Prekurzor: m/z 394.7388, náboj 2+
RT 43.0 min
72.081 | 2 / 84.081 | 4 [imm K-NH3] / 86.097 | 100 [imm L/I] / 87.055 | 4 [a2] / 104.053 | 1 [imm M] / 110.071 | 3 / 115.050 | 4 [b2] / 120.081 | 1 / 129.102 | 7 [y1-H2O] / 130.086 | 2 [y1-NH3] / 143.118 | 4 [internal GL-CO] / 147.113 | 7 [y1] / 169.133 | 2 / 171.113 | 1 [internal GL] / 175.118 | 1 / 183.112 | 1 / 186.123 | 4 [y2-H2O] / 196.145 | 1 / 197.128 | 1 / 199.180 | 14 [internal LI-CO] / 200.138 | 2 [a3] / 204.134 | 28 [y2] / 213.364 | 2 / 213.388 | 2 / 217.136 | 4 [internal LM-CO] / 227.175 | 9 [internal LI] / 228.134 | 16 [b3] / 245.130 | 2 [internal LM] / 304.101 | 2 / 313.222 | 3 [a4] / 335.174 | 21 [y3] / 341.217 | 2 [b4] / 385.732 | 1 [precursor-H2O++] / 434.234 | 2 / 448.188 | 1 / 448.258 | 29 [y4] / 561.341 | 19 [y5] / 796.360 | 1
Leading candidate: GGLILMGK, firm, 98%
Monoisotopic mass: 787.4626 Da | Intensity explained: 93% | Bond coverage: 6 of 7 | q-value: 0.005

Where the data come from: Sampled organism(s): Maribacter sp. MAR_2009_72. Recorded for this sample: strain: MAR_2009_72 (DSM 29384); material: cells; medium: HaHa_100V with 0.3 g/L casamino acids; treatment: galactose; dose: 2 g/L; time: harvest at OD600 0.25. Peptides were generated by digestion with trypsin. Fragmentation by HCD; spectra measured on Q Exactive HF.